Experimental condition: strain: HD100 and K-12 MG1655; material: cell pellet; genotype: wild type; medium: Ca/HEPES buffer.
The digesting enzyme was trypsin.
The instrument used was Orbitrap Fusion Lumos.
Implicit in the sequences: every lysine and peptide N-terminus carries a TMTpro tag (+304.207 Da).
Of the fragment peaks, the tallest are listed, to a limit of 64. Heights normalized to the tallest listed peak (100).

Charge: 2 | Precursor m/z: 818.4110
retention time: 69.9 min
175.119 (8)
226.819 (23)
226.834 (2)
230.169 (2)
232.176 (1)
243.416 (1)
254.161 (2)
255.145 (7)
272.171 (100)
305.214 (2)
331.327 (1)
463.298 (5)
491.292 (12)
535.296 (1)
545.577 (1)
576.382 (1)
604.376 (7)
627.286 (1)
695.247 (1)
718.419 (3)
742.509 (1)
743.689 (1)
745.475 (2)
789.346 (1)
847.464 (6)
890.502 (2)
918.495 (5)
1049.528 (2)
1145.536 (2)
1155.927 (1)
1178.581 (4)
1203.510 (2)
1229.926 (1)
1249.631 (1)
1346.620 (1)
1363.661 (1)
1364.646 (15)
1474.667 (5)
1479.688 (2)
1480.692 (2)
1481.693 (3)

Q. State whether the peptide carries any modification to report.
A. No, nothing to report.

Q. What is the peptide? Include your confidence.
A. WINEAMEADPR, very high

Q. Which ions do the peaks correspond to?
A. 175.119: y1, 254.161: y2-H2O, 255.145: y2-NH3, 272.171: y2, 305.214: tag ion, 463.298: a1, 491.292: b1, 576.382: a2, 604.376: b2, 718.419: b3, 789.346: y7, 847.464: b4, 890.502: a5, 918.495: b5, 1049.528: b6, 1178.581: b7, 1346.620: b9-H2O, 1364.646: b9

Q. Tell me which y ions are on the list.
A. y1, y2 and y7.